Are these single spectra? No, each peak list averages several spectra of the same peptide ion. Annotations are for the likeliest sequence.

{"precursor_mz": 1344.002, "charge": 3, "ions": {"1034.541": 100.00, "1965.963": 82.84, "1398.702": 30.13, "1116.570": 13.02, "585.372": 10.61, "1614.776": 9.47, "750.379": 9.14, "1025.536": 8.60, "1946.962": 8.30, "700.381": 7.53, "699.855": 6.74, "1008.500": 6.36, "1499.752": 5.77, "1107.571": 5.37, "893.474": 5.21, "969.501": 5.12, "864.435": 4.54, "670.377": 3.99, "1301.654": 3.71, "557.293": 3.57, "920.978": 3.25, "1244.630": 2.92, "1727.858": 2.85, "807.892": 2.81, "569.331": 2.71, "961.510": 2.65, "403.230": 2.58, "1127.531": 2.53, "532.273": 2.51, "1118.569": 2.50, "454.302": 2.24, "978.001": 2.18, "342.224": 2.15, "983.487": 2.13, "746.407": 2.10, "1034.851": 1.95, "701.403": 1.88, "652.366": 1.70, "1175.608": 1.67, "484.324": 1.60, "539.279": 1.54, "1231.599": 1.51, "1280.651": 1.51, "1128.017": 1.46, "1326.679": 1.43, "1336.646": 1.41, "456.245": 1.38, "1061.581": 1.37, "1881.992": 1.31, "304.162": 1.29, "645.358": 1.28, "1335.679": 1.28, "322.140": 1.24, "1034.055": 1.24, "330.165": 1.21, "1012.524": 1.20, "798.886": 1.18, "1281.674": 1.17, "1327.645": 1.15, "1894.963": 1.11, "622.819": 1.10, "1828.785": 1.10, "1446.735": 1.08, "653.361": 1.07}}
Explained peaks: y2 at 304.162, internal IDT at 330.165, y3 at 403.230, internal INII at 454.302, internal NIID at 456.245, y4 at 532.273, y10²⁺ at 622.819, y5 at 645.358, y12²⁺ at 699.855, y6 at 746.407, y13²⁺ at 750.379, y14-H2O²⁺ at 798.886, y14²⁺ at 807.892, y15²⁺ at 864.435, y7 at 893.474, y16²⁺ at 920.978, y17²⁺ at 978.001, y8 at 1008.500, y18-H2O²⁺ at 1025.536, y18²⁺ at 1034.541, y9 at 1107.571, y10 at 1244.630, y11 at 1301.654, y12 at 1398.702, y13 at 1499.752, y14 at 1614.776, y15 at 1727.858
Candidate peptides:
  ATTAFWSGMAKQYEPHRINIIDTPGHVDFTIEVER (prob. 99%)
Modifications: none | Elemental formula: C181H273N49O54S | Share of listed intensity explained: 55% | Residues whose order the peaks leave open: A1-R17, E34-R35

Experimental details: Species sampled: Escherichia coli. Fragmentation = HCD.